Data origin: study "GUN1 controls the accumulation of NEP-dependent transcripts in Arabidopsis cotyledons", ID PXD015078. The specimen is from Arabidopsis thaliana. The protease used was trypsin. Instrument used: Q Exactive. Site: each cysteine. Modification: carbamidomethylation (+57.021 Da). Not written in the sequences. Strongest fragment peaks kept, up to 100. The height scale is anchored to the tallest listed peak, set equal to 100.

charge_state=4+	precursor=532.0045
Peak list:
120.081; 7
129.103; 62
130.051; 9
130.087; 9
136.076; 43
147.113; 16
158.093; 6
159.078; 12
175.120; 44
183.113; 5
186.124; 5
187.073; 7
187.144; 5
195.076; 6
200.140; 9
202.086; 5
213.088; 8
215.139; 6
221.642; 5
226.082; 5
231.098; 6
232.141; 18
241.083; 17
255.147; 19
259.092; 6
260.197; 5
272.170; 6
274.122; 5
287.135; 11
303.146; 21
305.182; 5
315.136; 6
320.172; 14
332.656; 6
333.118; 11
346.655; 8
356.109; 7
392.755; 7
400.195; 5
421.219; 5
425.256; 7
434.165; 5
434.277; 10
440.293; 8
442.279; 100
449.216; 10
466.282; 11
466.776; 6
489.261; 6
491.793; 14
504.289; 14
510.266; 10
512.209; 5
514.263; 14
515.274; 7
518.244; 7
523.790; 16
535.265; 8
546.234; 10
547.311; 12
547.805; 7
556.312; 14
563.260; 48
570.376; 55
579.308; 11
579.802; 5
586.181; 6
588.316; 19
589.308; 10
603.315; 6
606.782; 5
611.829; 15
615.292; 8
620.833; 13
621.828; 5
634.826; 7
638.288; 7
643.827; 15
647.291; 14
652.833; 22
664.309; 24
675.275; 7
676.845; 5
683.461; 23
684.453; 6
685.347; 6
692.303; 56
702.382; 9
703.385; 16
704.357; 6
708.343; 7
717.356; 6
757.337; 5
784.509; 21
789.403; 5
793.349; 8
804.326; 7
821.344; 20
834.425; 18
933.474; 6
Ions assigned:
* 175.120 = y_1 +R
* 442.279 = y_4 +PAV
* 221.642 = y_4^2+
* 570.376 = y_5 +K
* 683.461 = y_6 +I
* 784.509 = y_7 +T
* 392.755 = y_7^2+
* 523.790 = y_9^2+ +DM[Oxidation]
* 588.316 = y_10^2+ +E
* 652.833 = y_11^2+ +E
* 717.356 = y_12^2+ +E
* 320.172 = b_2 +YR
* 449.216 = b_3 +E
* 563.260 = b_4 +N
* 692.303 = b_5 +E
* 346.655 = b_5^2+
* 821.344 = b_6 +E
* 158.093 = y_1-NH3
* 425.256 = y_4-NH3
* 491.793 = y_9-CH4SO^2+
* 515.274 = y_9-NH3^2+
* 556.312 = y_10-CH4SO^2+
* 579.308 = y_10-H2O^2+
* 579.802 = y_10-NH3^2+
* 620.833 = y_11-CH4SO^2+
* 643.827 = y_11-H2O^2+
* 708.343 = y_12-H2O^2+
* 303.146 = b_2-NH3
* 546.234 = b_4-NH3
* 675.275 = b_5-NH3
* 804.326 = b_6-NH3
* 421.219 = a_3
* 535.265 = a_4
* 664.309 = a_5
* 793.349 = a_6
* 187.144 = int. TI-CO
* 215.139 = int. TI
* 231.098 = int. EE-CO
* 241.083 = int. EE-H2O
* 259.092 = int. EE
* 400.195 = int. REN
* 136.076 = Y immonium
Possible peptides: {"YRENEEEEDM[Oxidation]TIKPAVR": "confident"}
Modified residues: oxidation on M10; Monoisotopic mass: 2123.9793 Da; Precursor error: +4.5 ppm; Matched intensity: 58%; Backbone bonds with an ion: 12 of 16; Precursor neutral mass: 2123.989 Da; Stretches of unproven order: Y1-R2, D9-M10, P14-V16